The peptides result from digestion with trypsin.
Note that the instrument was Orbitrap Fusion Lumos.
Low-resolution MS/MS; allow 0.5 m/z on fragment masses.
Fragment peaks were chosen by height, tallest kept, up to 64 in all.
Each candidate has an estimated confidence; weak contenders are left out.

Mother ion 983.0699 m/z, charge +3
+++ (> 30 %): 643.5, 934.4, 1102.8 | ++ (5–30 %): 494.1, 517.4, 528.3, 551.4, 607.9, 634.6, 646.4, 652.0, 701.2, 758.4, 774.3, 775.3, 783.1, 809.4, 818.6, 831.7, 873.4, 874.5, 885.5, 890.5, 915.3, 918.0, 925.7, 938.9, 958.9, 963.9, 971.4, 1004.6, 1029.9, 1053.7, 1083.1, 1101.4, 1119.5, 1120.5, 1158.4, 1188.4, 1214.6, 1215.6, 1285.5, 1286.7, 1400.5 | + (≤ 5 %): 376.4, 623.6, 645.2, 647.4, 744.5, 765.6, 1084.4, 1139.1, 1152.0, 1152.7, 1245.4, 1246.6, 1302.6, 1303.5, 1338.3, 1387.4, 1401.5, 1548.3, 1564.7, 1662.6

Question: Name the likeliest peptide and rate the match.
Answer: [TMT6plex]-STVEEDNDS[Phospho]GGFDALDLDDDSHER
Probability: 0.99

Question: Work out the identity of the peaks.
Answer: 517.4: b3, 528.3: y4, 551.4: y9(2+), 607.9: y10(2+), 643.5: y11(2+) or y5, 646.4: b4, 647.4: b4 M+1, 701.2: y12(2+), 758.4: y6, 774.3: b12(2+) or y13(2+), 783.1: b13-H3PO4(2+), 818.6: b14-H3PO4(2+), 831.7: y15(2+) or b13(2+), 873.4: y7, 874.5: y7 M+1, 890.5: b6, 915.3: y16(2+) or b15-H2O(2+), 1004.6: b7, 1101.4: y9, 1102.8: y20-H3PO4(2+), 1119.5: b8, 1120.5: b8 M+1, 1214.6: y10, 1215.6: y10 M+1, 1285.5: y11, 1302.6: b11-H3PO4, 1303.5: b11-H3PO4 M+1, 1338.3: b23-H3PO4(2+), 1564.7: b13-H3PO4, 1662.6: b13

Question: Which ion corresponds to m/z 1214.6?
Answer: The ion y10 gives the peak at m/z 1214.6; it corresponds to the last 10 residues (LDLDDDSHER), charge 1+.

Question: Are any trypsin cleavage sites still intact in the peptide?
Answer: Zero.

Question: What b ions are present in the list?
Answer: b3, b4, b6, b7, b8 and b13.